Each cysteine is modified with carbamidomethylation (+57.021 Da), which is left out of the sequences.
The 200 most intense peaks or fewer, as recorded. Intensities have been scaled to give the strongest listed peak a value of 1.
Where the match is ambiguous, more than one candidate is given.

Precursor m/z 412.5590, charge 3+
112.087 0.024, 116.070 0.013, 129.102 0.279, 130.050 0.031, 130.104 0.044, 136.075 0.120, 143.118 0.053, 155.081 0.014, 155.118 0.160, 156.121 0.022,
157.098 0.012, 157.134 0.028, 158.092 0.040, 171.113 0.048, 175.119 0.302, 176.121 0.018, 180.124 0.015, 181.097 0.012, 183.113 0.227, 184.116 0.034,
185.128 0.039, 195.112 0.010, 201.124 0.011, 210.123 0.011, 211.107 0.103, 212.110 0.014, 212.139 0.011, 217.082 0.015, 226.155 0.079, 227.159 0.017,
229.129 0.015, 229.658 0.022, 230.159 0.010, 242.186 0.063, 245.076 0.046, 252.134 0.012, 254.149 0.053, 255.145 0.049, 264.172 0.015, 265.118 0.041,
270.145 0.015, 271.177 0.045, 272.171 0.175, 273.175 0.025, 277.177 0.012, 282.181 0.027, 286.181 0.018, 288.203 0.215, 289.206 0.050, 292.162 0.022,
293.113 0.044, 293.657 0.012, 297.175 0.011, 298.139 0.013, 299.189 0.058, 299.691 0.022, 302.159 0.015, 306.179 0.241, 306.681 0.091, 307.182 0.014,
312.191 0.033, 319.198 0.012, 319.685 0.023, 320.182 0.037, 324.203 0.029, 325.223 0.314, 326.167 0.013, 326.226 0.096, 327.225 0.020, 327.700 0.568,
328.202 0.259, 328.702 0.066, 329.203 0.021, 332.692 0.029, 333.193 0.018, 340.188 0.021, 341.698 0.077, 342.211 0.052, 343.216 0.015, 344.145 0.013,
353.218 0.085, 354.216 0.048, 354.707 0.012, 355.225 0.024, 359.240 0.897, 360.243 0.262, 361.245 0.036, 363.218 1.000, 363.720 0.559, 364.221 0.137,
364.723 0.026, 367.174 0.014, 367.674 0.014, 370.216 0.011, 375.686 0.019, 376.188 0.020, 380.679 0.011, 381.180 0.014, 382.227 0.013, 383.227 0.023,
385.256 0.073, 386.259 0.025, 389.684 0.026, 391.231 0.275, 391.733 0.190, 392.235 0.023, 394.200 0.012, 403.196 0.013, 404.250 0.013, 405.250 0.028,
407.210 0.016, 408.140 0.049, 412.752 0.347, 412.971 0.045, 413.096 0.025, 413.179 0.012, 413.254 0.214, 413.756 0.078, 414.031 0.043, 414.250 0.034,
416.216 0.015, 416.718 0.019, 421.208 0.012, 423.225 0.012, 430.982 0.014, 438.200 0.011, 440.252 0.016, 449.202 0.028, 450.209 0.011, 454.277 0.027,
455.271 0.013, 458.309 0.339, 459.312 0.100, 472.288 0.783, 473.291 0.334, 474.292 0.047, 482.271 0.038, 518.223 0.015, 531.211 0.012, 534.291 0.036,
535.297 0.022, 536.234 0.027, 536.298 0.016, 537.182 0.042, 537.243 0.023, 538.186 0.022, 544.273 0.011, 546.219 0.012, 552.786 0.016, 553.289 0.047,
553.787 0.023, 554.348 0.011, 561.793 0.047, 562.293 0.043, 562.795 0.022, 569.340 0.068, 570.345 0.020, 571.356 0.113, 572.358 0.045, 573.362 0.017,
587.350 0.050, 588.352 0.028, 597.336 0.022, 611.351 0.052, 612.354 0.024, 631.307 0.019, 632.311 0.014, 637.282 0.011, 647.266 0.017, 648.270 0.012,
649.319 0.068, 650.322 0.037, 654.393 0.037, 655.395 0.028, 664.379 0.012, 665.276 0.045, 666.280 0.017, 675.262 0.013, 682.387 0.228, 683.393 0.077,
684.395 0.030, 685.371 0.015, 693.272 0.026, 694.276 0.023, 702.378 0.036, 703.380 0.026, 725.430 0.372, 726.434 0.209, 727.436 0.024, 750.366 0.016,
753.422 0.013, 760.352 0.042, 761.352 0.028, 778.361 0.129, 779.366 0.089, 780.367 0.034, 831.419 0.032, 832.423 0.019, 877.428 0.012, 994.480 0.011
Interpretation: YKIEDDLLAR
Assignment confidence: 95%
Close rivals: -
Modified residues: none; Chemical formula: C55H90N14O18; Error: -0.5 ppm; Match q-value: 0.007; Precursor neutral mass: 1234.655 Da; Order taken from the database: Y1-K2, D6-L7, L8-A9
Interpreted peaks:
112.087 → imm(R-NH3)
136.075 → imm(Y)
158.092 → y1-NH3
175.119 → y1
176.121 → y1+i
180.124 → y3^2
229.129 → y2-NH3
264.172 → a2
292.162 → b2
342.211 → y3-NH3
343.216 → y3-NH3+i
359.240 → y3
360.243 → y3+i
361.245 → y3+2i
405.250 → b3
407.210 → y7-H2O^2
416.216 → y7^2
534.291 → b4
535.297 → b4+i
536.298 → b4+2i
569.340 → y5-H2O
570.345 → y5-H2O+i
587.350 → y5
588.352 → y5+i
631.307 → b5-H2O
632.311 → b5-H2O+i
649.319 → b5
650.322 → b5+i
702.378 → y6
703.380 → y6+i
831.419 → y7
832.423 → y7+i
877.428 → b7

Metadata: Sample conditions: material: biological traces on historical clothing; extract: SDS-PAGE single band, trypsin digest. Proteolysis: trypsin. Instrument of acquisition: Orbitrap Astral.